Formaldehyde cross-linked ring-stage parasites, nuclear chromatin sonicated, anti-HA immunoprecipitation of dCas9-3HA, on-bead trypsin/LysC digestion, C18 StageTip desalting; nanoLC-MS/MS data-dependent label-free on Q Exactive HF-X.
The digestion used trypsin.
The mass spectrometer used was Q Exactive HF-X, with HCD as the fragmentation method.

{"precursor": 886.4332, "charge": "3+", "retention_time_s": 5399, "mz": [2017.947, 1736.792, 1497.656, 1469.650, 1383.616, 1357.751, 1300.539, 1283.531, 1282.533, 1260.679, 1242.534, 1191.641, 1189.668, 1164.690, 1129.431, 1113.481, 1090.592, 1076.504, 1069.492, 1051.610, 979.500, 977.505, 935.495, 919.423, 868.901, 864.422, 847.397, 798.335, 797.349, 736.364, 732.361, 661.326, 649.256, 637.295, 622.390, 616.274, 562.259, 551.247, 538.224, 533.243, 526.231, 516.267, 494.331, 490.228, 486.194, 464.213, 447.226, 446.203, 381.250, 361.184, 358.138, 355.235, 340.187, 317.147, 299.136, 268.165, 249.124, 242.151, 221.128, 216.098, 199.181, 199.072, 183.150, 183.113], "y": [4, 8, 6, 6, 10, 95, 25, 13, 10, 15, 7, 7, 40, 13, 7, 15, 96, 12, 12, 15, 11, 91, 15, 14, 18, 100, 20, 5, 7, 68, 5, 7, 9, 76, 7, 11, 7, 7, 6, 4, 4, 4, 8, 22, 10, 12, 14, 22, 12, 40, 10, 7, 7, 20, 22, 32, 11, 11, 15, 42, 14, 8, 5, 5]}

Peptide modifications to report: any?
The answer is no.

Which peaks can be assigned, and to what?
y7 (864.422), y9 (1090.592), y12 (1357.751), y8 (977.505), y5 (637.295), y6 (736.364), b2 (216.098), y10 (1189.668), y3 (361.184), int PAV (268.165), b11 (1300.539), y4 (490.228), b3-H2O (299.136), b4-H2O (446.203), y7-NH3 (847.397), b3 (317.147), int TF-CO (221.128), b11-NH3 (1283.531), int PAVL (381.250), b4 (464.213), int TF (249.124), int IQ (242.151), int QDN (358.138), int QDNQ (486.194), b11-H2O (1282.533), int PAVLI (494.331), b2-NH3 (199.072), b7-H2O (797.349), int PAVLIQ (622.390), b5 (551.247), int LIQ (355.235), b7-NH3 (798.335)

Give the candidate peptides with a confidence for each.
- SQTFSTYQDNQPAVLIQVFEGER (high)

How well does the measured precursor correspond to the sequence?
The theoretical value, m/z 886.4329, yields a relative error of +0.3 ppm.

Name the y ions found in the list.
y3, y4, y5, y6, y7, y8, y9, y10 and y12.